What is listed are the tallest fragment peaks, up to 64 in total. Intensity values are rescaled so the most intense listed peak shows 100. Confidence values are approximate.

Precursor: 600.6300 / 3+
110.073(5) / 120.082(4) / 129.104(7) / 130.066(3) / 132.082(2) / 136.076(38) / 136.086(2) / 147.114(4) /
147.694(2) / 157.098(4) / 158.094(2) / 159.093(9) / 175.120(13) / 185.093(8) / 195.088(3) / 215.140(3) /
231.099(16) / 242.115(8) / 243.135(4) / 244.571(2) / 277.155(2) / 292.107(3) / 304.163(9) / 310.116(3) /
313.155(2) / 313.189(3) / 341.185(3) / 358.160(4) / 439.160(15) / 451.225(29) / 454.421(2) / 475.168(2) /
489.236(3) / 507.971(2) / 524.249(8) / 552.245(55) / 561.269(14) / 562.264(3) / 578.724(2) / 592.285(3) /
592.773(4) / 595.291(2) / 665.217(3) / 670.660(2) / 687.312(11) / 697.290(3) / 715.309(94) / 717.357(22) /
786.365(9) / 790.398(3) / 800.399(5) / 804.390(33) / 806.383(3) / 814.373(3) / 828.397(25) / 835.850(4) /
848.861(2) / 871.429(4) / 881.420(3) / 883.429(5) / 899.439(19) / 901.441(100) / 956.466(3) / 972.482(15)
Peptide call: HGDEIYIAPSGVQKER with an M+1 precursor
Confidence: 0.45
Lower-ranked matches: HGDEIYIAPSGVQ(+0.98)KER (0.45)
Deamidation and a 13C precursor both add about 1 Da.
Taxon: Homo sapiens
Marked peaks, assuming the first: 110.073 = H immonium, 129.104 = int(GV-CO), 136.076 = Y immonium, 157.098 = int(GV), 158.094 = y1-NH3+, 175.120 = y1+, 185.093 = int(PS), 195.088 = b2+, 215.140 = int(EI-CO), 242.115 = int(PSG), 243.135 = int(EI), 277.155 = int(IY), 292.107 = b3-H2O+, 304.163 = y2+, 310.116 = b3+, 313.155 = int(APSG), 341.185 = int(PSGV), 358.160 = b6++, 439.160 = b4+, 524.249 = a5+, 552.245 = b5+, 687.312 = a6+, 697.290 = b6-H2O+, 715.309 = b6+, 800.399 = a7+, 804.390 = b15-NH3++, 828.397 = b7+, 881.420 = b8-H2O+, 899.439 = b8+

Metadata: Sample origin: Homo sapiens. The proteins had been digested by trypsin. Fragmentation technique: HCD.